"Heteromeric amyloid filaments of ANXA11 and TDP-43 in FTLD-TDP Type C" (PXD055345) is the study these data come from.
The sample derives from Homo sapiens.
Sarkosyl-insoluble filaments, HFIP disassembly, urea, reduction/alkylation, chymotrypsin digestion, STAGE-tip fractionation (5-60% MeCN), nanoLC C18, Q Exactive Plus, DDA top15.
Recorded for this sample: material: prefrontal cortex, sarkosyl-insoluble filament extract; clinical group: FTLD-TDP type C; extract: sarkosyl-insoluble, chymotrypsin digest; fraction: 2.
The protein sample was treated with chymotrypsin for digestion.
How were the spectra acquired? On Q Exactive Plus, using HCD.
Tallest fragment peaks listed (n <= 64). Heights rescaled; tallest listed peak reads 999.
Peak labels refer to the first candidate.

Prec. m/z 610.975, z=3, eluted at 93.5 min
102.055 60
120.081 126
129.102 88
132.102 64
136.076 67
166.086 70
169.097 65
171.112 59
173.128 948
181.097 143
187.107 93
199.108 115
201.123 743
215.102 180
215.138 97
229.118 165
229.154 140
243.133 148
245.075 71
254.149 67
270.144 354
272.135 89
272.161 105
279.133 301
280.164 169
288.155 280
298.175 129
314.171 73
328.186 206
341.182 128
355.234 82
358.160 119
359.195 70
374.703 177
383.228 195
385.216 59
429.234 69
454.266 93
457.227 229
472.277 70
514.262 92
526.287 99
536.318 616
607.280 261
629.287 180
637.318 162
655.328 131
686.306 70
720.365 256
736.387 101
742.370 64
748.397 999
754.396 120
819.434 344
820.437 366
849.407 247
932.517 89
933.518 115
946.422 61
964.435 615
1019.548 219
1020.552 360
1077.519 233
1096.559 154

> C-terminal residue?
That is tyrosine (Y).

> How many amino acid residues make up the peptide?
Its length is 16 residues.

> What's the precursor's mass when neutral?
The value is 1829.903 Da, the product of (m/z − 1.00728) and 3.

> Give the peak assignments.
mz,ion
279.133,y2 +PY
607.280,y5 +RN(deam)G
720.365,y6 +I
849.407,y7 +E
964.435,y8 +D
1077.519,y9 +I
215.102,b2 +VD
328.186,b3 +L
457.227,b4 +E
655.328,b6 +PT
754.396,b7 +V
946.422,y8-H2O
637.318,b6-H2O
736.387,b7-H2O
187.107,a2
429.234,a4
280.164,PTV-H2O internal
298.175,PTV internal
358.160,DLE internal
385.216,IRN(deam) internal
514.262,DEIR internal
526.287,PTVID internal
102.055,immonium E
136.076,immonium Y

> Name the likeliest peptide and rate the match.
VDLEPTVIDEIRN(deam)GPY - secure, 98%

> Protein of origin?
Tubulin alpha-4A chain (TUBA4A, P68366), residues 68 to 83.